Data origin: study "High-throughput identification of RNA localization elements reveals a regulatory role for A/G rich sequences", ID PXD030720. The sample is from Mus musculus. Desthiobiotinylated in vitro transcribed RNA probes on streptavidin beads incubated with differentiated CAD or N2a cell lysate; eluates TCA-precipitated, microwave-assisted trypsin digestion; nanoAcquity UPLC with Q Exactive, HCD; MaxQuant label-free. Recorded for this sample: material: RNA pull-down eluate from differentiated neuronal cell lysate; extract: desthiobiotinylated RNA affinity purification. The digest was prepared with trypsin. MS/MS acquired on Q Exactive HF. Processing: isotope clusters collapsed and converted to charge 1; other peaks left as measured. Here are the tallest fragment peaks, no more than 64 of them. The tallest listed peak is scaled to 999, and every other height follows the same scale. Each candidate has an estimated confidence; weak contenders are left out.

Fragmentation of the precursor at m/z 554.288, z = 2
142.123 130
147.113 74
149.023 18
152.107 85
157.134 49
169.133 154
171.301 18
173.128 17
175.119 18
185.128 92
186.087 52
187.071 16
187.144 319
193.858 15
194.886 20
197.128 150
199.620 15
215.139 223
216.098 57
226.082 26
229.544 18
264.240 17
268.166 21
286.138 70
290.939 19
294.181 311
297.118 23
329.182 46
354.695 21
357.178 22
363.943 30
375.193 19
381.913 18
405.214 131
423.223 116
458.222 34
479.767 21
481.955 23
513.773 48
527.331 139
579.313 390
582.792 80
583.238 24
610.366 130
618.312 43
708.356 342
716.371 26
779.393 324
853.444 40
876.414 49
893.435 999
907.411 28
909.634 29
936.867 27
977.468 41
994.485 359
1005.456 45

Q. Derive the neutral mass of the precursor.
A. Taking the proton mass 1.00728 off the m/z and then multiplying by 2 gives 1106.561 Da.

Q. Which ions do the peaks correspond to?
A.
y(1): 147.11
internal-NA: 186.09
internal-EG: 187.07
a(2): 187.14
b(2)-H2O: 197.13
b(2): 215.14
internal-TN: 216.10
internal-EGV: 286.14
y(2): 294.18
b(3): 329.18
internal-AEGV: 357.18
y(3)-H2O: 405.21
y(3): 423.22
y(5): 579.31
y(6): 708.36
y(7): 779.39
y(8)-NH3: 876.41
y(8): 893.44
y(9): 994.49

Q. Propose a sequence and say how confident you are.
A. LTNAEGVEFK
Reliability: 0.99

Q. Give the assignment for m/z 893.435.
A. Assignment for m/z 893.435: y(8), i.e. the last 8 residues (NAEGVEFK), charge 1+.

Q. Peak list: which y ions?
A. y1, y2, y3, y5, y6, y7, y8 and y9.